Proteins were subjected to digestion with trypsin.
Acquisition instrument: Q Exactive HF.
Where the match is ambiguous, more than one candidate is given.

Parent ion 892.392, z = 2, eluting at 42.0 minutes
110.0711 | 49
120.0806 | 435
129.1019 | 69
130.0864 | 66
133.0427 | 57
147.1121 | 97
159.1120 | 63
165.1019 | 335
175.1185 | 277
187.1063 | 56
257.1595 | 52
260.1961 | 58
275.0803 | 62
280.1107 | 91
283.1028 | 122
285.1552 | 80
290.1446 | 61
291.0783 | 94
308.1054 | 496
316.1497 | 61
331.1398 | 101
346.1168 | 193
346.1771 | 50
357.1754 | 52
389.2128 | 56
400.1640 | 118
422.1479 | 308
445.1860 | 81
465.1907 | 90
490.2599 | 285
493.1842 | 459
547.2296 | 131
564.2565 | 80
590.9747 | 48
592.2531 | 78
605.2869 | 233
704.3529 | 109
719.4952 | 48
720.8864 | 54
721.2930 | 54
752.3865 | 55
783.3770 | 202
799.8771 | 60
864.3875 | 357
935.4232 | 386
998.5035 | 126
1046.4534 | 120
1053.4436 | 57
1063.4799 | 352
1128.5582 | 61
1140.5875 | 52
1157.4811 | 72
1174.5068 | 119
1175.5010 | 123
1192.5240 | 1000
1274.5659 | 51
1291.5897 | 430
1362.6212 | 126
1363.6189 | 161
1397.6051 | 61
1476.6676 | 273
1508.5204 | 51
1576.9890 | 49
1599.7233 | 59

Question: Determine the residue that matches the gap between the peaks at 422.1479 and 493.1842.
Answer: They sit 71.0363 apart, and that matches alanine (A) (residue mass 71.0371).

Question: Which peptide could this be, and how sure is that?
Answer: {"FC(+57.02)NAVEQAC(+57.02)VDTVDR": "99%"}

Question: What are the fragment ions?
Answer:
120.08  immonium F
133.04  immonium C(cam)
175.12  y1
275.08  C(+57.02)N internal
280.11  a2
285.16  NAV internal
290.14  y2
308.11  b2
316.15  VDT internal
331.14  AC(+57.02)V internal
346.12  C(+57.02)NA internal
357.18  VEQ internal
389.21  y3
422.15  b3
445.19  C(+57.02)NAV internal
465.19  a4
490.26  y4
493.18  b4
564.26  a5
592.25  b5
605.29  y5
704.35  y6
721.29  b6
864.39  y7
935.42  y8
1046.45  y9-NH3
1063.48  y9
1174.51  y10-H2O
1175.50  y10-NH3
1192.52  y10
1274.57  y11-NH3
1291.59  y11
1362.62  y12
1363.62  y12 13C
1476.67  y13